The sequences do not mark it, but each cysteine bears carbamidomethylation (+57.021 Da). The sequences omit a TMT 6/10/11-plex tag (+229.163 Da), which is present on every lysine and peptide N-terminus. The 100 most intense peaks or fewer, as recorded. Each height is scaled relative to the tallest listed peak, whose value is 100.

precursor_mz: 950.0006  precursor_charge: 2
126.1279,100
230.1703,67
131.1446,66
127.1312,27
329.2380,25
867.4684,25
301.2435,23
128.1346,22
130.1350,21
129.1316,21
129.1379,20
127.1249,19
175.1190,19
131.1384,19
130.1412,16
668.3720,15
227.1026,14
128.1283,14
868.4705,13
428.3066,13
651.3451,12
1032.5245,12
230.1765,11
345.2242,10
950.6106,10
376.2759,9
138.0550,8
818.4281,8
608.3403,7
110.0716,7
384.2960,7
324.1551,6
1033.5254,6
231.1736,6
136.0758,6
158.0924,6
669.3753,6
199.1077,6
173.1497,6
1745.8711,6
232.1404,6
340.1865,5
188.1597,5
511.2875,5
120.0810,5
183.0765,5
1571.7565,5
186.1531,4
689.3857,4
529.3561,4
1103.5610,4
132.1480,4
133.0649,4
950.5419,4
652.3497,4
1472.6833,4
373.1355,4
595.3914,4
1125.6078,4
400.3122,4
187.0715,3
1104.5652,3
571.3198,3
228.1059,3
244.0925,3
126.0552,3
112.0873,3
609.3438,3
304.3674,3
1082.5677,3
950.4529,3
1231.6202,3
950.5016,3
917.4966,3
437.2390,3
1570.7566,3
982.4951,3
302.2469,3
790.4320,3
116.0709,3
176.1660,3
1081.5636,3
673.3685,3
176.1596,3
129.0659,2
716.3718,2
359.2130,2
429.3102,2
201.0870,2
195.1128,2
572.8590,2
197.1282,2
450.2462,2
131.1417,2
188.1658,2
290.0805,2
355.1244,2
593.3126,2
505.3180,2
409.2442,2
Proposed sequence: VVTCEVDAQPPELGR (confidence 99%)
Chemical formula: C78[13C]4H136N21[15N]O27S
Theoretical neutral mass: 1897.9771 Da
Bonds covered: 13 of 14
Taxon: Homo sapiens
Order not shown by the fragments: P11-E12
Labelled peaks: 175.1190 y1; 232.1404 y2; 345.2242 y3; 571.3198 y5; 668.3720 y6; 867.4684 y8; 982.4951 y9; 1081.5636 y10; 1570.7566 y14; 329.2380 b1; 428.3066 b2; 529.3561 b3; 689.3857 b4; 818.4281 b5; 917.4966 b6; 1032.5245 b7; 1103.5610 b8; 1231.6202 b9; 158.0924 y1-NH3; 651.3451 y6-NH3; 301.2435 a1; 400.3122 a2; 790.4320 a5; 187.0715 internal-DA; 195.1128 internal-PP; 199.1077 internal-PE-CO; 227.1026 internal-PE; 290.0805 internal-CE; 324.1551 internal-PPE; 340.1865 internal-PEL; 437.2390 internal-PPEL; 112.0873 imm(R-NH3); 230.1703 whole tag; 126.1279 tag reporter; 127.1249 tag reporter; 127.1312 tag reporter; 128.1283 tag reporter; 128.1346 tag reporter; 129.1316 tag reporter; 129.1379 tag reporter; 130.1350 tag reporter; 130.1412 tag reporter; 131.1384 tag reporter; 131.1417 tag reporter; 131.1446 tag reporter; 132.1480 tag reporter iso1; 228.1059 internal-PE iso1; 231.1736 whole tag iso1; 302.2469 a1 iso1; 429.3102 b2 iso1; 652.3497 y6-NH3 iso1; 669.3753 y6 iso1; 868.4705 y8 iso1; 1033.5254 b7 iso1; 1082.5677 y10 iso1; 1104.5652 b8 iso1; 1571.7565 y14 iso1

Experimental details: Organism of origin: Homo sapiens. Experimental condition: run type: fraction series; material: cells; fraction: 2. enzyme=trypsin. MS2 spectra: HCD, acquired on Q Exactive HF.